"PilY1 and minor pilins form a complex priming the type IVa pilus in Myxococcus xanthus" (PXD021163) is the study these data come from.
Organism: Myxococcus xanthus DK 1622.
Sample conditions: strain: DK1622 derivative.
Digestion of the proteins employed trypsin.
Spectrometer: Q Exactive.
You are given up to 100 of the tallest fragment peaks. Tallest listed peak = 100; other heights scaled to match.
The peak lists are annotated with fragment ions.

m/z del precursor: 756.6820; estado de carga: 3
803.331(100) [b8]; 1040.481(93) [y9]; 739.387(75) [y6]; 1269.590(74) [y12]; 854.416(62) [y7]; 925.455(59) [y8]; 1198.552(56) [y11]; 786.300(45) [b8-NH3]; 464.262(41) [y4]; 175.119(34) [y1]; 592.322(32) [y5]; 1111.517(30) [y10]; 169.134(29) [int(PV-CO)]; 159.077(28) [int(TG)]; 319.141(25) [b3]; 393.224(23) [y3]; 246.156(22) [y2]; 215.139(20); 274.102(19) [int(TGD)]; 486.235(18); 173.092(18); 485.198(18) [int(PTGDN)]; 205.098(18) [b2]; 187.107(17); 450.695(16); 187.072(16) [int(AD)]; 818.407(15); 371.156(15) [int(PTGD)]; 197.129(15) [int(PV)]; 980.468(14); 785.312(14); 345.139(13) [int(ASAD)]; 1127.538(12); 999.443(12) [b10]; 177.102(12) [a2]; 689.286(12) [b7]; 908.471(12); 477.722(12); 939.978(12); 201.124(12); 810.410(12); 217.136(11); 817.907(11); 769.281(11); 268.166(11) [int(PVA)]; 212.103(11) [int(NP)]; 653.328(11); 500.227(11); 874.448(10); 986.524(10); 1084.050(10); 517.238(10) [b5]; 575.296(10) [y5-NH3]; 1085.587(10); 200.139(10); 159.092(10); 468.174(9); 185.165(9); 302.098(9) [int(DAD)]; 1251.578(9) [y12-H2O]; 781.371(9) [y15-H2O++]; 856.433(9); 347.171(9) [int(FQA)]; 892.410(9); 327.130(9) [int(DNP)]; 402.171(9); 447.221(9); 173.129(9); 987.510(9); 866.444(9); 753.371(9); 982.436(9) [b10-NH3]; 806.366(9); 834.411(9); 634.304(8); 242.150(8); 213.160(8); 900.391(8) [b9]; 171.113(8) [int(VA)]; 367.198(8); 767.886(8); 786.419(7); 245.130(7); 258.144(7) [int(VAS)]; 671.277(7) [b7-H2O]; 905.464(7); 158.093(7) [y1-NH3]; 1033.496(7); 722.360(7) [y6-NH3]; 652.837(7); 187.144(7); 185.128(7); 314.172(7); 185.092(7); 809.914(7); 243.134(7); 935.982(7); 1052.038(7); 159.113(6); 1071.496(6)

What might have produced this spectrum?
FGNPTGDNPVASADADFQAFAR, probability 99%

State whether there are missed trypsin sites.
The peptide contains none.

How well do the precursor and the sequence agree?
Using the theoretical m/z of 756.6821, one obtains an error of -0.1 ppm.